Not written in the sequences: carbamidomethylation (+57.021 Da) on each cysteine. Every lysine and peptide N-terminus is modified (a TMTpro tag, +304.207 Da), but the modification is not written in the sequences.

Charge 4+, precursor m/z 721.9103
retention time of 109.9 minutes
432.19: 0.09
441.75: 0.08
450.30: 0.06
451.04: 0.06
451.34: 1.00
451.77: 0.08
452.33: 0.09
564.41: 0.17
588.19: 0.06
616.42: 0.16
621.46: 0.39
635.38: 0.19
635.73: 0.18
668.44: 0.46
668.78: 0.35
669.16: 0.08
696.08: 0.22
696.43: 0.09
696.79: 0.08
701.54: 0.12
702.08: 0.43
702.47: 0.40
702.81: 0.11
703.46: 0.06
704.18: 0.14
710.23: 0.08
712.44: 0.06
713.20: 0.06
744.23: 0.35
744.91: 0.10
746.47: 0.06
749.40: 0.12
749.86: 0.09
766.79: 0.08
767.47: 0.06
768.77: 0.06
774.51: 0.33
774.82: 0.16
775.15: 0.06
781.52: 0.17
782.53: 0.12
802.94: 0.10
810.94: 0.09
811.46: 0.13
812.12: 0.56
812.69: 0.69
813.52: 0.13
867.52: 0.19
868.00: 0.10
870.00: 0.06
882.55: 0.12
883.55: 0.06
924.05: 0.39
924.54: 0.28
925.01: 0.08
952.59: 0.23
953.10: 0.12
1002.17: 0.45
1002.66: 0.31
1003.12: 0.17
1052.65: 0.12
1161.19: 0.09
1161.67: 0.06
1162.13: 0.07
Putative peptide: TVMVGDRLDTDILLGVTCGLK 99%
Chemical formula: C113[13C]14H220N28[15N]4O38S2; Error: +2.2 ppm; Explained intensity: 34%; Protein match: Glycerol-3-phosphate phosphatase (PGP, A0A5F7ZS74); Organism: Macaca mulatta; Observed mass: 2883.612 Da; Order not shown by the fragments: T1-T10, D11-I12
Assigned peaks: y5++ at 441.75 | y1 at 451.34 | y2 at 564.41 | y3 at 621.46 | b10++ at 696.79 | b5-H2O at 774.51 | y4 at 781.52 | b12++ at 810.94 | b13++ at 867.52 | y5 at 882.55 | y5 isotope at 883.55 | b14++ at 924.05 | b15++ at 952.59 | b16++ at 1002.17 | b17++ at 1052.65 | b19++ at 1161.19

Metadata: The sample material stems from Macaca mulatta. Seminal fluid proteins digested on S-Trap micro with trypsin, labelled with TMTpro 18-plex in two plexes with pooled references; 2D reversed-phase fractionation (20 fractions), 140-min LC, Orbitrap Fusion SPS-MS3. Sample details: run type: fraction series; material: seminal fluid; mixed conditions: pre-THC, moderate THC, heavy THC and post-discontinuation samples plus pooled reference. Cleavage enzyme: trypsin. These spectra were measured on Orbitrap Fusion. MS2 resolution: low (0.5 m/z tolerance).